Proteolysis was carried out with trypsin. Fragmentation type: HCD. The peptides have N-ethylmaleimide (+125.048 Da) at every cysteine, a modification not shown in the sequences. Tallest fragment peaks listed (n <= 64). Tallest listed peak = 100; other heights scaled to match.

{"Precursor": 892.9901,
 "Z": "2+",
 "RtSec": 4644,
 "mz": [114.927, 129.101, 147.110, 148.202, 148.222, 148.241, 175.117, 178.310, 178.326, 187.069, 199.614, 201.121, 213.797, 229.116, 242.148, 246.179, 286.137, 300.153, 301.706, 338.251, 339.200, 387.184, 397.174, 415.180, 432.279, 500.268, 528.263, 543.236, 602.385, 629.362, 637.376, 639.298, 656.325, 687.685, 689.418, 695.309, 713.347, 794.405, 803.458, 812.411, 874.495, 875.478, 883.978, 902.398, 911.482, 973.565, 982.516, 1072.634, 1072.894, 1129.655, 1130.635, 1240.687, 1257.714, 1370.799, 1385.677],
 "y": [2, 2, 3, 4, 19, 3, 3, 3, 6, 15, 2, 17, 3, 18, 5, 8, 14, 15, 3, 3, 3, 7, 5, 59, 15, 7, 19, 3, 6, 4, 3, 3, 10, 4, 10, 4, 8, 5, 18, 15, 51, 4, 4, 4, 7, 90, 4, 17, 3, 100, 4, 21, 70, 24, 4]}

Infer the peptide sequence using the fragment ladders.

The precursor m/z of 892.9901 at charge 2+ translates to a neutral mass of 1783.966 Da.

y ions read from the C-terminal end; the starting point is water plus a proton (19.018):
y1 147.110: +128.092 = K
y2 246.179: +99.069 = V
y4 432.279: +186.100 = tentatively S + V, order unknown
y6 602.385: +170.106 = tentatively A + V, or G + L/I, order unknown
y7 689.418: +87.033 = S
y8 803.458: +114.040 = N
y9 874.495: +71.037 = A
y10 973.565: +99.070 = V
y11 1072.634: +99.069 = V
y12 1129.655: +57.021 = G
y13 1257.714: +128.059 = Q
y14 1370.799: +113.085 = L/I
What is left from the last y ion to MH+: 414.17 = unidentified residues

Reading from the N-terminal end, the b series starts at a proton (1.007):
b2 229.116: +228.109 = tentatively D + L/I, or E + V, or M + P, order unknown
b3 286.137: +57.021 = G
b4 415.180: +129.043 = E
b5 528.263: +113.083 = L/I
b6 656.325: +128.062 = Q
b7 713.347: +57.022 = G
b8 812.411: +99.064 = V
b9 911.482: +99.071 = V
b10 982.516: +71.034 = A

Together the steps give [228.109]GELQGVVANS[170.106][186.100]VK, with each open stretch written as its mass. Any L could be I.

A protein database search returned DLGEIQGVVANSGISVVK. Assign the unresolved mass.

The gap of 228.109 is DL, calculated 228.111.
The gap of 170.106 is GI, calculated 170.106.
The gap of 186.100 is SV, calculated 186.100.
Calculated mass 1783.968 Da; observed 1783.966 Da.

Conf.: near certain, 99%
Peaks accounted for: {"y12": 1129.655, "y10": 973.565, "y13": 1257.714, "b4": 415.180, "y9": 874.495, "y14": 1370.799, "y13-NH3": 1240.687, "b5": 528.263, "y8": 803.458, "b2": 229.116, "a2": 201.121, "y11": 1072.634, "int. GE": 187.069, "int. LGE": 300.153, "y4": 432.279, "b8": 812.411, "b3": 286.137, "b6": 656.325, "y7": 689.418, "b7": 713.347, "y2": 246.179, "a4": 387.184, "b9": 911.482, "a5": 500.268, "y6": 602.385, "int. IQ": 242.148, "b8-H2O": 794.405, "b4-H2O": 397.174, "y13++": 629.362, "p-H2O++": 883.978, "b10": 982.516, "b6-NH3": 639.298, "y1": 147.110, "y1-H2O": 129.101}